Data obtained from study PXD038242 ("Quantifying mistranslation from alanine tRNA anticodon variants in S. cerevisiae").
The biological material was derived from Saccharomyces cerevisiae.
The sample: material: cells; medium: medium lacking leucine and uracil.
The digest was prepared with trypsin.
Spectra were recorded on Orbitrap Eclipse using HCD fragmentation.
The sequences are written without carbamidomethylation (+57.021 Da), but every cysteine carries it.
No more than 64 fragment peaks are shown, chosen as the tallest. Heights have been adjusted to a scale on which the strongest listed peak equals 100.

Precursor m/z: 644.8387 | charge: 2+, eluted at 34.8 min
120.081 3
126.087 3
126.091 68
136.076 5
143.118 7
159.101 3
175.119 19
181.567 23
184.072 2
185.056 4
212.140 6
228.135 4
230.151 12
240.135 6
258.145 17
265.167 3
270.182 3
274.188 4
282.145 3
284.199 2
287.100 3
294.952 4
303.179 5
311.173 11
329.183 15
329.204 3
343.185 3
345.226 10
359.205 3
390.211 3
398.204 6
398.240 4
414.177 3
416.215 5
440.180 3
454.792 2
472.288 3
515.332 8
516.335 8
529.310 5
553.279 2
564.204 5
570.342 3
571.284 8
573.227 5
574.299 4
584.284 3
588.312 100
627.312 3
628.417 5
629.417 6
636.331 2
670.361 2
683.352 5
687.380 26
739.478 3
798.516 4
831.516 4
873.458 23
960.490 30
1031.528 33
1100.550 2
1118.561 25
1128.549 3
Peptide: K(ac)SASWVPTSQR (high)
Modified residues: acetylation on K1; Molecular formula: C56H89N17O18; Precursor mass error: +4.4 ppm; Explained intensity: 70%; Cleavages seen: 9 of 10; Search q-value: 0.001; Organism: Saccharomyces cerevisiae; Precursor neutral mass: 1287.663 Da
Marked peaks:
175.119 y1
303.179 y2
390.211 y3
588.312 y5
687.380 y6
873.458 y7
960.490 y8
1031.528 y9
1118.561 y10
258.145 b2
329.183 b3
416.215 b4
571.284 y5-17
1100.550 y10-18
240.135 b2-18
311.173 b3-18
398.204 b4-18
584.284 b5-18
683.352 b6-18
143.118 a1
230.151 a2
126.091 imm. K(ac)-17